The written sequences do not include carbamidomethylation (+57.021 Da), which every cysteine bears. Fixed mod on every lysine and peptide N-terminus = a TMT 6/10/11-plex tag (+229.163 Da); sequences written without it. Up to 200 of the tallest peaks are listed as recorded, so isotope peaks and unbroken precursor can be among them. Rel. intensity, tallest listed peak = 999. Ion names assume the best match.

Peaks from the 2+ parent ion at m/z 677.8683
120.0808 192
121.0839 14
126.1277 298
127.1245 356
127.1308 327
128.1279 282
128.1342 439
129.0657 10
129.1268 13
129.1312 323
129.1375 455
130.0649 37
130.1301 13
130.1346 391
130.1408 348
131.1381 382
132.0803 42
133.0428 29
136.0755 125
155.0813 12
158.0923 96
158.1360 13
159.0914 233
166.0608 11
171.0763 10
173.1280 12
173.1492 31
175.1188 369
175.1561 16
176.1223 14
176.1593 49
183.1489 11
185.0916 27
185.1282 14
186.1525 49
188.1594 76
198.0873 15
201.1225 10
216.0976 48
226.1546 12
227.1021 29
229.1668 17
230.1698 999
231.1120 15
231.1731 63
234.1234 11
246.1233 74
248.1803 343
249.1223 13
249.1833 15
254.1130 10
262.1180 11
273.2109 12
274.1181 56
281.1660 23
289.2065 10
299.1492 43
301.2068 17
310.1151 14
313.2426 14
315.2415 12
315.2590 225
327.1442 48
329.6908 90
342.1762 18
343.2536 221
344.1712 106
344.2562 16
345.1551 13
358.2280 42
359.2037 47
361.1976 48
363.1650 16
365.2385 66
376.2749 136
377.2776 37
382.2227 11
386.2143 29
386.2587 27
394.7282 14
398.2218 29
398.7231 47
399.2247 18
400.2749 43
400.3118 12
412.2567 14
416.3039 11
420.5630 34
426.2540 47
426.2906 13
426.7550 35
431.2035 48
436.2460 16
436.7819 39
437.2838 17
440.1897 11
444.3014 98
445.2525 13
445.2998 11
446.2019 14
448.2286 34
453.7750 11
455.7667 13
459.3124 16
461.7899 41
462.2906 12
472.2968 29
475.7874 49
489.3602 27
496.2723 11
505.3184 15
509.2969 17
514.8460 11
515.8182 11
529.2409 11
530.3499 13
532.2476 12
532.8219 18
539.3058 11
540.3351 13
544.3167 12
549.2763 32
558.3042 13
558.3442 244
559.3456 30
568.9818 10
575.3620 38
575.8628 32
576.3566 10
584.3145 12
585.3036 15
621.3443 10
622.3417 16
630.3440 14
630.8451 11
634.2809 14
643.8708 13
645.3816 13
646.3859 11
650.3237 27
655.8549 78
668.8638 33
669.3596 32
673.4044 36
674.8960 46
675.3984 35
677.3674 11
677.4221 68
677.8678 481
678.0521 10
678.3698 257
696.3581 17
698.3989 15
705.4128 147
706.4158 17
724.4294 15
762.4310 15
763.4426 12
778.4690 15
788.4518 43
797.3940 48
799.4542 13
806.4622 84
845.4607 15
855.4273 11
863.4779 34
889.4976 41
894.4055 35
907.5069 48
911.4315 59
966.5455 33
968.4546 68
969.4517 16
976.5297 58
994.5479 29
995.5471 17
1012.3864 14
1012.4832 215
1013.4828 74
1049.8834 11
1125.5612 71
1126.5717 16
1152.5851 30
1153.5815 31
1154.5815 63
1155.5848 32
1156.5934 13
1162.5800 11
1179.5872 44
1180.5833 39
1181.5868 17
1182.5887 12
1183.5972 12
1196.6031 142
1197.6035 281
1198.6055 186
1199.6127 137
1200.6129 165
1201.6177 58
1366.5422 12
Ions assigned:
y1 175.1188
y2 361.1976
y3 448.2286
y4 549.2763
y5 650.3237
y6 797.3940
y7 911.4315
y8 1012.4832
b1 343.2536
b2 444.3014
b3 558.3442
b4 705.4128
b5 806.4622
b6 907.5069
b7 994.5479
y1-17 158.0923
y2-17 344.1712
y3-17 431.2035
y4-17 532.2476
y7-17 894.4055
b2-18 426.2906
b3-18 540.3351
b5-18 788.4518
b6-18 889.4976
b7-18 976.5297
a1 315.2590
a2 416.3039
a3 530.3499
a4 677.4221
a5 778.4690
a7 966.5455
prec-18^2 668.8638
prec^2 677.8678
internal-TNF-18 345.1551
internal-TNF 363.1650
Imm-F 120.0808
Imm-W 159.0914
whole tag 230.1698
tag reporter 126.1277
tag reporter 127.1245
tag reporter 127.1308
tag reporter 128.1279
tag reporter 128.1342
tag reporter 129.1268
tag reporter 129.1312
tag reporter 129.1375
tag reporter 130.1301
tag reporter 130.1346
tag reporter 130.1408
tag reporter 131.1381
Imm-F iso1 121.0839
y1 iso1 176.1223
whole tag iso1 231.1731
b1 iso1 344.2562
b3 iso1 559.3456
prec-18^2 iso1 669.3596
prec^2 iso1 678.3698
b4 iso1 706.4158
b7 iso1 995.5471
y8 iso1 1013.4828
Candidate peptides:
1. ITNFTTSWR | 99%
Mods: only the fixed ones | Chemical formula: C59[13C]4H96N15[15N]O17 | Calculated mass: 1353.7244 Da | Precursor mass error: -1.7 ppm | Matched intensity: 65% | Bonds covered: 8 of 8

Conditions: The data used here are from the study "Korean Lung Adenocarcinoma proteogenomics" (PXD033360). This one is from Homo sapiens. The sample: material: lung tissue; clinical group: never-smoker lung adenocarcinoma without EGFR or ALK alteration; extract: tryptic peptides, high-pH reversed-phase fraction, global proteome; fraction: 21. Proteins were subjected to digestion with trypsin. Run on Q Exactive, fragmented with HCD.